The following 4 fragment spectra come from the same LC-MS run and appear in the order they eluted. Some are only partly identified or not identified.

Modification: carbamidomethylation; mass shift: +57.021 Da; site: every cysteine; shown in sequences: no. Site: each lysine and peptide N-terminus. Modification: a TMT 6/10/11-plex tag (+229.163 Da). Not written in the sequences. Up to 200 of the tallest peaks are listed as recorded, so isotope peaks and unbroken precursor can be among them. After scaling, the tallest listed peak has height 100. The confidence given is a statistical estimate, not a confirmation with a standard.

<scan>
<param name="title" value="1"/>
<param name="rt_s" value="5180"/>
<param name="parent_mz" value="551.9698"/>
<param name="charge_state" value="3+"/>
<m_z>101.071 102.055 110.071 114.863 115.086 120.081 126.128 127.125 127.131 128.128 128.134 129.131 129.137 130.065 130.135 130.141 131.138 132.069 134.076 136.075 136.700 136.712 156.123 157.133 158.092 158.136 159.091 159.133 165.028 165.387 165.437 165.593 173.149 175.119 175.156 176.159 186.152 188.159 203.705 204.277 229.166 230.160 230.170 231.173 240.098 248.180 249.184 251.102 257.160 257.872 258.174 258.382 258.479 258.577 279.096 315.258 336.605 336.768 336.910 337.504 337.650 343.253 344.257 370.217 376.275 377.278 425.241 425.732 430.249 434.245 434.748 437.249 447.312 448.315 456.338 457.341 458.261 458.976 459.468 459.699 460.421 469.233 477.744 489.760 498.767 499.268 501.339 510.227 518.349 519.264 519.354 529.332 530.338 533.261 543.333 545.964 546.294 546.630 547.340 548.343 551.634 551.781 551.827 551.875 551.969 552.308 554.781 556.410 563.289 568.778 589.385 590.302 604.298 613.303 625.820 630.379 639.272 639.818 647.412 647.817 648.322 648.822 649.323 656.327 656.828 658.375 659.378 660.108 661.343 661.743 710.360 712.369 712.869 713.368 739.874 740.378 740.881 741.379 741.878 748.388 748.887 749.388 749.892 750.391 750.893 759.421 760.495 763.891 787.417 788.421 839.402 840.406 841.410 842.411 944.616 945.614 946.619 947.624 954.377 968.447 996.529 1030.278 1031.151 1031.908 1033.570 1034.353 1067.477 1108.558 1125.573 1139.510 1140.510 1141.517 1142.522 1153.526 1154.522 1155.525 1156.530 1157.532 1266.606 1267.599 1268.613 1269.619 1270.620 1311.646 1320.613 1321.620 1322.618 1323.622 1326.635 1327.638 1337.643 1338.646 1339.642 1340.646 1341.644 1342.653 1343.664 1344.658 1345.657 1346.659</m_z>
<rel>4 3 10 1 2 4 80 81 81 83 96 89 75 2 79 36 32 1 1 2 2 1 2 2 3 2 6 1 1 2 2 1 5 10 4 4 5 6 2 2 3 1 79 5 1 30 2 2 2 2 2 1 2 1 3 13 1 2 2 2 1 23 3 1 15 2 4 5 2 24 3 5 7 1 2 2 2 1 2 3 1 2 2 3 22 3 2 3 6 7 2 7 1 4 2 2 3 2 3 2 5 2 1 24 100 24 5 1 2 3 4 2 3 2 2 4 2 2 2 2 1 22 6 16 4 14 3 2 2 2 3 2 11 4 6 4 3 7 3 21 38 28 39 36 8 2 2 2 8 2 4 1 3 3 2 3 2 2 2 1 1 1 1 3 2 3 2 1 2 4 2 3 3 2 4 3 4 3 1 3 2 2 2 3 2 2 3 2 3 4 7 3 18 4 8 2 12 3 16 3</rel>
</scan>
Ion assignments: none
Likeliest peptide: no confident match

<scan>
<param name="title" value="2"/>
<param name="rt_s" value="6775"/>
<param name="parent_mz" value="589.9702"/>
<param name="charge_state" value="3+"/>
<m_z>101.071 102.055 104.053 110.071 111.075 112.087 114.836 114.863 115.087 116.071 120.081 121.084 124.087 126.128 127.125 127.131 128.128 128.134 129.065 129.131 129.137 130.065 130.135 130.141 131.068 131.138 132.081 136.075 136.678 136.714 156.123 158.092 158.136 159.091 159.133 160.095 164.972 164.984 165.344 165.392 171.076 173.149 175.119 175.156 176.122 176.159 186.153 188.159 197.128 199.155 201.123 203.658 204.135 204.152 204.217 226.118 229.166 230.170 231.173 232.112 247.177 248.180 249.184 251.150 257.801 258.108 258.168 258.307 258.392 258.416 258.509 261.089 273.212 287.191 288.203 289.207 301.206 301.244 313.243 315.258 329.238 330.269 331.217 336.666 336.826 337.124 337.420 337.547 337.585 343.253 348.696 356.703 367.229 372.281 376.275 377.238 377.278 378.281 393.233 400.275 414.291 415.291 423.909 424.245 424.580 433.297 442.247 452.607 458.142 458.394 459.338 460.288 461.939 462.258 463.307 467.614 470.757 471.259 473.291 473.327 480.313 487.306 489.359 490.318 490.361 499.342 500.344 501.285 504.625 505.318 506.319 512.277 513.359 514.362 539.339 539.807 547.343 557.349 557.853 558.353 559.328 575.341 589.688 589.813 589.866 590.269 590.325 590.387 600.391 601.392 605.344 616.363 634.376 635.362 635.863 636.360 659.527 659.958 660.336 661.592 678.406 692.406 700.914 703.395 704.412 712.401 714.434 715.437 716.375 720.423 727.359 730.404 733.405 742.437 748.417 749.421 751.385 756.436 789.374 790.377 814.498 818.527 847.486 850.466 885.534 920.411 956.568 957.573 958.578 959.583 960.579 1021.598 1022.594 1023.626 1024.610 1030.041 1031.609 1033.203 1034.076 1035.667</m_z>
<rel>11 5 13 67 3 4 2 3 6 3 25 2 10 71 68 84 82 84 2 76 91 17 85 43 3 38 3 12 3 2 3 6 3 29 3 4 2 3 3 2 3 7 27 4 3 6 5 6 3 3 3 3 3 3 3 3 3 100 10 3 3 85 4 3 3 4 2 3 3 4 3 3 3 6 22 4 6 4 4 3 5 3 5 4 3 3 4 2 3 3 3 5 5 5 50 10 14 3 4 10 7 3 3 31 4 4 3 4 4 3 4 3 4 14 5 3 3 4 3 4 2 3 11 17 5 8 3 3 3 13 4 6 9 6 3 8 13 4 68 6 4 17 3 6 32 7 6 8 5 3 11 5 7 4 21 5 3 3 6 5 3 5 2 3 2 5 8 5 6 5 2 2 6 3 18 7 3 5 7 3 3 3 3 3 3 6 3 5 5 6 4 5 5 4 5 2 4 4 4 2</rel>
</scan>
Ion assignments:
175.119 y1 +R
288.203 y2 +L
660.336 y5 +EQD
789.374 y6 +E
920.411 y7 +M
377.238 b1 +F
490.318 b2 +L
547.343 b3 +G
634.376 b4 +S
748.417 b5 +N
847.486 b6 +V
158.092 y1-NH3
616.363 b4-H2O
730.404 b5-H2O
720.423 a5
101.071 Q immonium
102.055 E immonium
104.053 M immonium
112.087 R-NH3 immonium
120.081 F immonium
230.170 tag ion
126.128 reporter ion
127.125 reporter ion
127.131 reporter ion
128.128 reporter ion
128.134 reporter ion
129.131 reporter ion
129.137 reporter ion
130.135 reporter ion
130.141 reporter ion
131.138 reporter ion
121.084 F immonium+i
176.122 y1+i
231.173 tag ion+i
289.207 y2+i
749.421 b5+i
790.377 y6+i
Likeliest peptide: FLGSNVMEEQDLR via the M+1 peak (99%)

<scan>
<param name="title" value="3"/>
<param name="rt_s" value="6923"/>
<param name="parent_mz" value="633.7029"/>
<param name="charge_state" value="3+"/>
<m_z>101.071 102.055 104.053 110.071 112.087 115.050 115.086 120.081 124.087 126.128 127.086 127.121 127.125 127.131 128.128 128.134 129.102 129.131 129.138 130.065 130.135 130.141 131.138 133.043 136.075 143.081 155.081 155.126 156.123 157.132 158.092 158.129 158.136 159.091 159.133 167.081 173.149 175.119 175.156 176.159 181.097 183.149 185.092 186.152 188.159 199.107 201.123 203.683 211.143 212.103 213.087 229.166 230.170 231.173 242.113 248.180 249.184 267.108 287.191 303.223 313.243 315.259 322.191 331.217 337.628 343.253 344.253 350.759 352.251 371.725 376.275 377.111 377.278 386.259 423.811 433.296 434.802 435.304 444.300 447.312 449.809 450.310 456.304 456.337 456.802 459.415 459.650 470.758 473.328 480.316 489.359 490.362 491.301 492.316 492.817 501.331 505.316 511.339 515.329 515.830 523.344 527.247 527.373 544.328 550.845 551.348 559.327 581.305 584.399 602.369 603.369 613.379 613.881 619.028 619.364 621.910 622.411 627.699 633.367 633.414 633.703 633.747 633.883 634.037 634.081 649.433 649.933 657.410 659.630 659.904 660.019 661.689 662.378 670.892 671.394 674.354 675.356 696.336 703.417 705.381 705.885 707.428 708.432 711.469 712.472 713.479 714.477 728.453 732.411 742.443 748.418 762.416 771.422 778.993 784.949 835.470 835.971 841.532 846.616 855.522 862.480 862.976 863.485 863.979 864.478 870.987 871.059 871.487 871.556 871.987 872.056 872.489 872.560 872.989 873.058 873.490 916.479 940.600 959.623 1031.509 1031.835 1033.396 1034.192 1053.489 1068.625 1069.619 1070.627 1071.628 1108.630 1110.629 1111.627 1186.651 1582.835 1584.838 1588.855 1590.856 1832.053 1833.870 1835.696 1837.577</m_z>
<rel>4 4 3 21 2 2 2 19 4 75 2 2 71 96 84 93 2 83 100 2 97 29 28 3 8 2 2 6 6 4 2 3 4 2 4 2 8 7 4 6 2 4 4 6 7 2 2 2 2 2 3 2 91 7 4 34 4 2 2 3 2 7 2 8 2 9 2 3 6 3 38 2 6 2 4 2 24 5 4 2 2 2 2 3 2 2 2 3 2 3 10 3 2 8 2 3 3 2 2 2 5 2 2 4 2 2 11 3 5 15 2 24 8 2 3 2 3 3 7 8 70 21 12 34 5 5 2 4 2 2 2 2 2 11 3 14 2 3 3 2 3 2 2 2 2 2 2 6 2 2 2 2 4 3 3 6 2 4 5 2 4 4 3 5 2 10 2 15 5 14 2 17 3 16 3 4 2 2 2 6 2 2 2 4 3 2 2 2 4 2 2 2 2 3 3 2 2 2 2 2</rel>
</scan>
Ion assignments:
376.275 y1 +K
489.359 y2 +L
846.616 y3 +K
423.811 y3²⁺
492.316 y4²⁺ +D[Cation:Na]
613.379 y6²⁺ +LE
670.892 y7²⁺ +D
784.949 y9²⁺ +ID
331.217 b1 +T
444.300 b2 +I
559.327 b3 +D
674.354 b4 +D
916.479 b6 +LE
1053.489 b7 +D[Cation:Na]
762.416 b9²⁺ +KL
662.378 y7-NH3²⁺
303.223 a1
627.699 p-H2O³⁺
633.703 p³⁺
102.055 E immonium
230.170 tag ion
126.128 reporter ion
127.121 reporter ion
127.125 reporter ion
127.131 reporter ion
128.128 reporter ion
128.134 reporter ion
129.131 reporter ion
129.138 reporter ion
130.135 reporter ion
130.141 reporter ion
131.138 reporter ion
231.173 tag ion+i
377.278 y1+i
490.362 y2+i
492.817 y4²⁺+i
613.881 y6²⁺+i
634.037 p³⁺+i
671.394 y7²⁺+i
675.356 b4+i
Likeliest peptide: TIDDLEDKLK with a sodium ion in place of a proton (+21.982 Da) (unlocalised) (90%)

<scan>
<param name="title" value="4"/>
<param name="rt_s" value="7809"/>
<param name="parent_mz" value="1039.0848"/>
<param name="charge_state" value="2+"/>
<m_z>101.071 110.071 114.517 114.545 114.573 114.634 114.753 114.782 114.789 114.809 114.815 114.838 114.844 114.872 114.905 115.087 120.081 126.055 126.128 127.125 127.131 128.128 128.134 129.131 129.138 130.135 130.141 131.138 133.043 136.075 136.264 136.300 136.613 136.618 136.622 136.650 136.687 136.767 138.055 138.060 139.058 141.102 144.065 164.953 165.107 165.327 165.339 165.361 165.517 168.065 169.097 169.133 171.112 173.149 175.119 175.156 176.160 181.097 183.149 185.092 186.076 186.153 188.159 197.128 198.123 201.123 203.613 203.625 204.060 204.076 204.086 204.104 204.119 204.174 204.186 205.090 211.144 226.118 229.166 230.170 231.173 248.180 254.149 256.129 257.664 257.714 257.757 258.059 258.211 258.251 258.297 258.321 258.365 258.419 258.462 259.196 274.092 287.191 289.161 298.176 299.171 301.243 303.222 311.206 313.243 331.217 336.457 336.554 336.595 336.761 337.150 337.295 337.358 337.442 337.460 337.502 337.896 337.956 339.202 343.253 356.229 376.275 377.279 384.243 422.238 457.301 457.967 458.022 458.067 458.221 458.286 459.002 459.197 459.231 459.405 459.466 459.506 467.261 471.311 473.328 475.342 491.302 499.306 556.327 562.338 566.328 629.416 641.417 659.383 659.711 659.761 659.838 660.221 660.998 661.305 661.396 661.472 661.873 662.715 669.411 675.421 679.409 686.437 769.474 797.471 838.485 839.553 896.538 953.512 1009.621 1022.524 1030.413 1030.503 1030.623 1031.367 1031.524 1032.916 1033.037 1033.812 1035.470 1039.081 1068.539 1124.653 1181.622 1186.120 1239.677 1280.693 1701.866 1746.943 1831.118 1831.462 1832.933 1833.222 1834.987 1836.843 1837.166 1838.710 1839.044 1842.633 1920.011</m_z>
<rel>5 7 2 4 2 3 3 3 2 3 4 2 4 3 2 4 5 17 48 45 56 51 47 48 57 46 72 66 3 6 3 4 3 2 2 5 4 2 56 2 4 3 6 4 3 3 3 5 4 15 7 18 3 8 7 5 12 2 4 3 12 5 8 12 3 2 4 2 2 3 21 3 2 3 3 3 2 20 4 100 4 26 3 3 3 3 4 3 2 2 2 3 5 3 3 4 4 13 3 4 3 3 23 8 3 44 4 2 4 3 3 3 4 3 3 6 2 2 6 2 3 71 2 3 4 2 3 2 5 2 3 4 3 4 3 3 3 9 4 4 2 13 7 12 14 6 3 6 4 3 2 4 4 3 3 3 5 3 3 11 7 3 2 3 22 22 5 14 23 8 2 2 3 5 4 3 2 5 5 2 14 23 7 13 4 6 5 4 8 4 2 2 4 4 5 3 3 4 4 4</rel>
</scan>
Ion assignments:
376.275 y1 +K
491.302 y2 +D
562.338 y3 +A
675.421 y4 +L
838.485 y5 +Y
953.512 y6 +D
1068.539 y7 +N[Deamidated]
1181.622 y8 +L
1280.693 y9 +V
1746.943 y14
331.217 b1 +T
499.306 b3 +PA
556.327 b4 +G
669.411 b5 +L
797.471 b6 +Q
896.538 b7 +V
1009.621 b8 +L
1124.653 b9 +N[Deamidated]
1239.677 b10 +D
303.222 a1
471.311 a3
641.417 a5
769.474 a6
1039.081 p²⁺
226.118 internal PAG
299.171 internal GLQ
339.202 internal PAGL
467.261 internal PAGLQ
566.328 internal PAGLQV
101.071 Q immonium
136.075 Y immonium
230.170 tag ion
126.128 reporter ion
127.125 reporter ion
127.131 reporter ion
128.128 reporter ion
128.134 reporter ion
129.131 reporter ion
129.138 reporter ion
130.135 reporter ion
130.141 reporter ion
131.138 reporter ion
231.173 tag ion+i
377.279 y1+i
Likeliest peptide: TPAGLQVLN[Deamidated]DYLADK (99%)

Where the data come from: The sample was sourced from Mus musculus. Experimental condition: material: primary lung fibroblasts; tmt channels: control, hypoosmotic, hyperosmotic, low temperature, high temperature (duplicates) mixed in one run. Proteins were proteolysed with trypsin. Instrument: Q Exactive; fragmentation: HCD.